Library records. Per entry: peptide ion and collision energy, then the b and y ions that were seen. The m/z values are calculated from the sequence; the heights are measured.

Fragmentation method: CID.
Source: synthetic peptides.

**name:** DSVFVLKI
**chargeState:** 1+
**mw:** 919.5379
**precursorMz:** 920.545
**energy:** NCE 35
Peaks
#1 260.197: 0.030 y2+
#2 302.135: 0.170 b3+
#3 373.281: 0.340 y3+
#4 449.203: 0.590 b4+
#5 472.349: 0.170 y4+
#6 548.271: 0.940 b5+
#7 619.418: 0.350 y5+
#8 661.356: 1.000 b6+
#9 718.486: 0.050 y6+
#10 789.451: 0.620 b7+
#11 805.518: 0.440 y7+

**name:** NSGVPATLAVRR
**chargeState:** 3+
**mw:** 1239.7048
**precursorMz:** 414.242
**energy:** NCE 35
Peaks
#1 175.119: 0.020 y1+
#2 202.082: 0.170 b2+
#3 259.104: 0.040 b3+
#4 358.172: 0.110 b4+
#5 393.751: 0.570 y7++
#6 442.277: 0.930 y8++
#7 491.811: 0.150 y9++
#8 520.322: 1.000 y10++
#9 563.838: 0.270 y11++

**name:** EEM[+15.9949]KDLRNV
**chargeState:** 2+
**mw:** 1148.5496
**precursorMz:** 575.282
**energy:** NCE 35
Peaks
#1 259.092: 0.014 b2+
#2 381.671: 0.014 b6++
#3 388.230: 0.151 y3+
#4 406.128: 0.014 b3+
#5 446.239: 0.329 y7++
#6 459.721: 0.096 b7++
#7 501.314: 0.534 y4+
#8 510.761: 0.192 y8++
#9 516.743: 0.452 b8++
#10 534.223: 1.000 b4+
#11 616.341: 0.123 y5+
#12 649.250: 0.164 b5+
#13 744.436: 0.164 y6+
#14 891.472: 0.014 y7+
#15 918.435: 0.014 b7+

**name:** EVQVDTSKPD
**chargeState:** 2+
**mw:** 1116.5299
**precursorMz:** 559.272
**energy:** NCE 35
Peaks
#1 229.118: 0.070 b2+
#2 231.098: 1.000 y2+
#3 357.177: 0.190 b3+
#4 359.193: 0.340 y3+
#5 381.187: 0.020 y7++
#6 444.227: 0.020 b8++
#7 445.217: 0.260 y8++
#8 446.225: 0.200 y4+
#9 456.245: 0.120 b4+
#10 494.751: 0.040 y9++
#11 547.272: 0.260 y5+
#12 662.299: 0.640 y6+
#13 672.320: 0.110 b6+
#14 759.352: 0.270 b7+
#15 761.368: 0.270 y7+
#16 887.447: 0.950 b8+
#17 889.426: 0.200 y8+

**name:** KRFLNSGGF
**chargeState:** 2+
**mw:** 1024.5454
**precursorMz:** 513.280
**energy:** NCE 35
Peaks
#1 166.086: 0.342 y1+
#2 223.108: 0.368 y2+
#3 280.129: 0.105 y3+
#4 285.203: 0.158 b2+
#5 330.203: 0.053 b5++
#6 367.161: 0.158 y4+
#7 373.719: 0.132 b6++
#8 402.230: 0.211 b7++
#9 430.741: 1.000 b8++
#10 432.272: 0.158 b3+
#11 449.233: 0.079 y8++
#12 481.204: 0.579 y5+
#13 545.356: 0.290 b4+
#14 594.288: 0.026 y6+
#15 659.399: 0.474 b5+
#16 741.357: 0.158 y7+
#17 746.431: 0.184 b6+
#18 803.452: 0.184 b7+
#19 860.474: 0.290 b8+
#20 897.458: 0.158 y8+

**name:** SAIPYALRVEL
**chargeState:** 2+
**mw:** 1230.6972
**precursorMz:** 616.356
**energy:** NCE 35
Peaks
#1 261.145: 0.010 y2+
#2 272.160: 0.090 b3+
#3 360.213: 0.020 y3+
#4 480.779: 1.000 y8++
#5 516.314: 0.050 y4+
#6 537.321: 0.110 y9++
#7 550.809: 0.200 b10++
#8 572.840: 0.010 y10++
#9 603.314: 0.020 b6+
#10 629.398: 0.030 y5+
#11 700.435: 0.040 y6+
#12 716.398: 0.030 b7+
#13 863.499: 0.020 y7+
#14 872.499: 0.040 b8+
#15 960.551: 0.510 y8+
#16 971.567: 0.050 b9+
#17 1100.610: 0.010 b10+

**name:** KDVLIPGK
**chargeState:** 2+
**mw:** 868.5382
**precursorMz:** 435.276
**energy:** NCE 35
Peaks
#1 147.113: 0.050 y1+
#2 204.134: 0.060 y2+
#3 244.129: 0.090 b2+
#4 301.187: 1.000 y3+
#5 313.715: 0.020 y6++
#6 343.198: 0.060 b3+
#7 362.224: 0.020 b7++
#8 371.229: 0.180 y7++
#9 414.271: 0.150 y4+
#10 456.282: 0.050 b4+
#11 527.355: 0.130 y5+
#12 569.366: 0.570 b5+
#13 626.424: 0.250 y6+
#14 666.419: 0.030 b6+
#15 723.440: 0.080 b7+
#16 741.451: 0.680 y7+

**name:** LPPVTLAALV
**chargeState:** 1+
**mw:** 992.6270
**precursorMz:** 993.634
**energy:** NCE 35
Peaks
#1 407.265: 0.010 b4+
#2 508.313: 0.060 b5+
#3 621.397: 0.080 b6+
#4 692.434: 0.200 b7+
#5 763.471: 0.670 b8+
#6 783.497: 0.020 y8+
#7 876.555: 1.000 b9+
#8 880.550: 0.020 y9+

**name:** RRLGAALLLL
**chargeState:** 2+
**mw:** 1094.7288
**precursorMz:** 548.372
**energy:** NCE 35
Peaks
#1 245.186: 0.100 y2+
#2 313.210: 0.090 b2+
#3 369.740: 0.200 b7++
#4 426.294: 0.710 b3+
#5 470.321: 0.400 y9++
#6 471.354: 0.120 y4+
#7 483.315: 1.000 b4+
#8 625.389: 0.030 b6+
#9 738.473: 0.040 b7+
#10 851.557: 0.100 b8+
#11 964.641: 0.080 b9+